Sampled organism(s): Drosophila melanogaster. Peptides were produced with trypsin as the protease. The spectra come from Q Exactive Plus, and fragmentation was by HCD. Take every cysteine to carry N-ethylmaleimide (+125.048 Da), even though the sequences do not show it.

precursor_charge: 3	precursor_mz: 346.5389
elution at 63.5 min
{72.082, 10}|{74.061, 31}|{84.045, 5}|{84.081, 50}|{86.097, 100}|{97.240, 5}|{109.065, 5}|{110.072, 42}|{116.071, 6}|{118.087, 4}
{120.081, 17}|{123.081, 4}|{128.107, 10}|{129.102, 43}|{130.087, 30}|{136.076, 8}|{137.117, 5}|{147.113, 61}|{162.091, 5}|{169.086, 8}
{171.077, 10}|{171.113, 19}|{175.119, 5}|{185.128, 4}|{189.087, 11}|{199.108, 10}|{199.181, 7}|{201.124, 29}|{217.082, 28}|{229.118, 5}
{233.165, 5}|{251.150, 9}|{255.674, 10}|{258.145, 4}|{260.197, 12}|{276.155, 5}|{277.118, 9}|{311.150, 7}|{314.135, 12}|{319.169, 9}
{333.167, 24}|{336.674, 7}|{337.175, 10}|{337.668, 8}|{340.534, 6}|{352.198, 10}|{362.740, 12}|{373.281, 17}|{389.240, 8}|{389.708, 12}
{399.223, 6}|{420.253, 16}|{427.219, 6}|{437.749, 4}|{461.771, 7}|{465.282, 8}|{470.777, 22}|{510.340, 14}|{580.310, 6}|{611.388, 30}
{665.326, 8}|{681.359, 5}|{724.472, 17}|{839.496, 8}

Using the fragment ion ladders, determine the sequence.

The precursor ion at m/z 346.5389 carries charge 3+, so its neutral mass is 1036.595 Da.

y ions in order from the C-terminus, measured from water plus a proton (19.018):
y1 147.113: +128.095 = K
y2 260.197: +113.084 = L/I
y3 373.281: +113.084 = L/I
y4 510.340: +137.059 = H
y5 611.388: +101.048 = T
y6 724.472: +113.084 = L/I
y7 839.496: +115.024 = D
Last y -> MH+ (whole peptide): 198.11 = maybe P + T; order not shown

The b ions, taken from the N-terminus, build up from a proton (1.007):
b2 199.108: +198.101 = maybe P + T; order not shown
b3 314.135: +115.027 = D
b4 427.219: +113.084 = L/I
b6 665.326: +238.107 = maybe H + T; order not shown
Going from the last b ion to the whole peptide (MH+ minus water): 354.27 = residues left unassigned

What the steps support is (198.101 Da)DLTHLLK; they leave the rest open. L = Leu or Ile.

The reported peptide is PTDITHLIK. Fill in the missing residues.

198.101 = PT (calculated 198.100)
Whole peptide: calculated 1036.592 Da, measured 1036.595.

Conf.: secure, 99%
Assigned peaks: 147.113 (y1); 74.061 (y1^2); 260.197 (y2); 373.281 (y3); 510.340 (y4); 255.674 (y4^2); 611.388 (y5); 724.472 (y6); 362.740 (y6^2); 839.496 (y7); 420.253 (y7^2); 470.777 (y8^2); 199.108 (b2); 314.135 (b3); 427.219 (b4); 665.326 (b6); 333.167 (b6^2); 389.708 (b7^2); 129.102 (y1-H2O); 130.087 (y1-NH3); 461.771 (y8-H2O^2); 171.113 (a2); 399.223 (a4); 340.534 (prec-H2O^3); 189.087 (int TD-CO); 201.124 (int DI-CO); 217.082 (int TD); 229.118 (int DI); 251.150 (int HL); 352.198 (int ITH); 465.282 (int ITHL); 84.081 (immonium K-NH3); 86.097 (immonium L/I); 110.072 (immonium H)